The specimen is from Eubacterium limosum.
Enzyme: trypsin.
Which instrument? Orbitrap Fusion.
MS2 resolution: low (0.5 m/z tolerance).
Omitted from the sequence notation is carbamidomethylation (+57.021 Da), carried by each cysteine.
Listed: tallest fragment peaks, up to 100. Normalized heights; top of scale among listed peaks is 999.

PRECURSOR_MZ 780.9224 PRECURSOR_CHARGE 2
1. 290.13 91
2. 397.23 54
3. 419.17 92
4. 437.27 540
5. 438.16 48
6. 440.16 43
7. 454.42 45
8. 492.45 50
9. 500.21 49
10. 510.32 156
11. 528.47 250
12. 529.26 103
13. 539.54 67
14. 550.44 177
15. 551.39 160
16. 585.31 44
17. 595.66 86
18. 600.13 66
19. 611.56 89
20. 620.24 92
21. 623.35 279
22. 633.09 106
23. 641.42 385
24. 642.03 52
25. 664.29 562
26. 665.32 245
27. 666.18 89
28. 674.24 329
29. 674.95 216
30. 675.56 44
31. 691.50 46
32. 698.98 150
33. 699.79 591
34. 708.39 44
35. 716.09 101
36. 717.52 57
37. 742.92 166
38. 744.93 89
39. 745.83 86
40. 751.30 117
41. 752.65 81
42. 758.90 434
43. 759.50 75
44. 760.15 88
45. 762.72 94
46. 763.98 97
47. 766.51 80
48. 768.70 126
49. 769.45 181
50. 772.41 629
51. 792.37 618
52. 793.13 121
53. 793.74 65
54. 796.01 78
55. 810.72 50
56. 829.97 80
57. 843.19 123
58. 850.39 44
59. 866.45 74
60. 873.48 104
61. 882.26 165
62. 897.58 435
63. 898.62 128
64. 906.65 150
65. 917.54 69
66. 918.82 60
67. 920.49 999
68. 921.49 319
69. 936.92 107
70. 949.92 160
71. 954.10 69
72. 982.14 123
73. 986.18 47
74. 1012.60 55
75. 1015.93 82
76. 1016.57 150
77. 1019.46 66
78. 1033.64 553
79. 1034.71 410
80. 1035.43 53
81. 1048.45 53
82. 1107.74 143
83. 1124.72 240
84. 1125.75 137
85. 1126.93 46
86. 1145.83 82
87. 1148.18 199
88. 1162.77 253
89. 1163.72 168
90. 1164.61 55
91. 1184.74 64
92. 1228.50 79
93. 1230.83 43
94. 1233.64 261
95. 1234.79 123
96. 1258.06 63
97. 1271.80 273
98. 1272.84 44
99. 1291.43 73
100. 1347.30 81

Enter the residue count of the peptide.
It has 13 residues.

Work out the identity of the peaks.
y2 +DR 290.13, y3 +F 437.27, y4 +L 550.44, y5 +N 664.29, y6 +Q 792.37, y7 +Q 920.49, y8 +I 1033.64, y9 +E 1162.77, y10 +A 1233.64, y11 2+ +L 674.24, b5 528.47, b6 +I 641.42, b7 +Q 769.45, b8 +Q 897.58, b10 +NL 1124.72, b11 +F 1271.80, y8-NH3 1016.57, b5-H2O 510.32, b6-H2O 623.35, b10-NH3 1107.74, precursor-H2O 2+ 772.41, y3 iso1 438.16, y5 iso1 665.32, b8 iso1 898.62, y7 iso1 921.49, y8 iso1 1034.71, b10 iso1 1125.75, y9 iso1 1163.72, y10 iso1 1234.79, b11 iso1 1272.84

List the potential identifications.
TLLAEIQQNLFDR
Confidence: high

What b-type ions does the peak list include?
b5, b6, b7, b8, b10 and b11.

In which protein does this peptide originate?
Proline--tRNA ligase (proS, A0AAC9W351), residues 386 to 398.

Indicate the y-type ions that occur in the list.
y2, y3, y4, y5, y6, y7, y8, y9, y10 and y11.

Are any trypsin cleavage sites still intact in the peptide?
None were missed.